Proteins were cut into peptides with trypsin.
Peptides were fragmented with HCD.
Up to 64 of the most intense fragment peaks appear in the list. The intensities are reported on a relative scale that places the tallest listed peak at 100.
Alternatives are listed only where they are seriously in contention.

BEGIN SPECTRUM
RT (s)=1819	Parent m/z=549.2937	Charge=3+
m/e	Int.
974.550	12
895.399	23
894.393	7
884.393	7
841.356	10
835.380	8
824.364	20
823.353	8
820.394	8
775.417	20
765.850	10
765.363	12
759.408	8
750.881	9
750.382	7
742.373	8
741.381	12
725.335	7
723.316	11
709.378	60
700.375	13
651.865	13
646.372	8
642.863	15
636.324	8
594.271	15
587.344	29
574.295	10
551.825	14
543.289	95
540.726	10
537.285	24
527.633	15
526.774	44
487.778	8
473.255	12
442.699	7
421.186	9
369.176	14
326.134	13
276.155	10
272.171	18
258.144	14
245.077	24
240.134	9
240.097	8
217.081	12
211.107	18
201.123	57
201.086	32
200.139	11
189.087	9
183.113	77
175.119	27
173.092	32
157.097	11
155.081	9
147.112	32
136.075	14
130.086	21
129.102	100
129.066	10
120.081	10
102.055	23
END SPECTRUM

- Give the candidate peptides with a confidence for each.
  1. EVDEAKAKEEKLEK, 99%

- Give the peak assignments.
  y1 147.112
y2 276.155
y5 646.372
y6 775.417
y8 974.550
y8++ 487.778
y9++ 551.825
y10++ 587.344
y11++ 651.865
y12++ 709.378
y12+++ 473.255
b13++ 750.382
y1-H2O 129.102
y1-NH3 130.086
y2-H2O 258.144
y11-H2O++ 642.863
y12-H2O++ 700.375
b2-H2O 211.107
b3-H2O 326.134
b13-H2O++ 741.381
a1 102.055
a2 201.123
precursor-H2O+++ 543.289
int(EA-CO) 173.092
int(AK) 200.139
int(EA) 201.086
int(DE-CO) 217.081
int(DE) 245.077
b13++ iso1 750.881